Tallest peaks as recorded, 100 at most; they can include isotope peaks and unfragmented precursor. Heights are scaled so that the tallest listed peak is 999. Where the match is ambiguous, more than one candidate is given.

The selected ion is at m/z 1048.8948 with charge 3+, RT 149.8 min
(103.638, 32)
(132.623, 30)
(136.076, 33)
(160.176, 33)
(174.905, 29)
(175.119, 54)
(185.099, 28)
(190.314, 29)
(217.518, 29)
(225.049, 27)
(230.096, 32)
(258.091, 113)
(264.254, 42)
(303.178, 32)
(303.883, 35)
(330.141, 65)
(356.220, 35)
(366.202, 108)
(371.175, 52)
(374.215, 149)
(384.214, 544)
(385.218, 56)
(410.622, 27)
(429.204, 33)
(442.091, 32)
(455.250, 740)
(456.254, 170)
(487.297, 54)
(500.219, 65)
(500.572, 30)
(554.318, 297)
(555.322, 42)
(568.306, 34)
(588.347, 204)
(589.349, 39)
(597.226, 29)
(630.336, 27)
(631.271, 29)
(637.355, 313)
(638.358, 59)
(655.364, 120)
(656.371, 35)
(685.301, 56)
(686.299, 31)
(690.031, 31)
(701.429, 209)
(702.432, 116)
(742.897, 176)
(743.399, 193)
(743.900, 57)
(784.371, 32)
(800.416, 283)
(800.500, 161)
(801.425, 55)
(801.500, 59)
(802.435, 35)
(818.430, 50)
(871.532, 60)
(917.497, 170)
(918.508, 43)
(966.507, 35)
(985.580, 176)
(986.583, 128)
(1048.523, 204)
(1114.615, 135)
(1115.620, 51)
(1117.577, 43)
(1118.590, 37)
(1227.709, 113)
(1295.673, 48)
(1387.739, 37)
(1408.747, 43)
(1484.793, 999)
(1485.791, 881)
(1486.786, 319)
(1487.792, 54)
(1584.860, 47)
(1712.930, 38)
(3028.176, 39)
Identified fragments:
y1 +R	175.119
y2 +Q	303.178
y3 +A	374.215
y4 +L	487.297
y5 +T	588.347
y6 +I	701.429
y7 +V	800.500
y8 +A	871.532
y9 +N	985.580
y10 +E	1114.615
y11 +L	1227.709
y12 +C[Carbamidomethyl]	1387.739
y13 +P	1484.793
y13²⁺	742.897
y24²⁺	1295.673
int. PC[Carbamidomethyl]L	371.175
int. PC[Carbamidomethyl]LE	500.219
int. PC[Carbamidomethyl]LENA	685.301
Imm-Y	136.076
y5 13C	589.349
int. PC[Carbamidomethyl]LENA 13C	686.299
y6 13C	702.432
y13²⁺ 13C	743.399
y13²⁺ 13C2	743.900
y7 13C	801.500
y9 13C	986.583
y10 13C	1115.620
y13 13C	1485.791
y13 13C2	1486.786
y13 13C3	1487.792
Peptide: LGTLAVTYVEAIN[Deamidated]SGAVPC[Carbamidomethyl]LENAVITLAQR
Confidence: 90%
Alternative assignments: n/a
Elemental formula: C138H230N36O45S | Source protein: Guanylate-binding protein 6 (GBP6, Q6ZN66) | Taxon: Homo sapiens | Precursor neutral mass: 3143.663 Da

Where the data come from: Sample organism: Homo sapiens. Recorded for this sample: material: stimulated saliva; extract: LysC and trypsin digest; method: nano-LC C18 reversed phase, Q Exactive HF, top12 DDA HCD. Enzymatic digestion was performed using trypsin. Acquired with HCD fragmentation.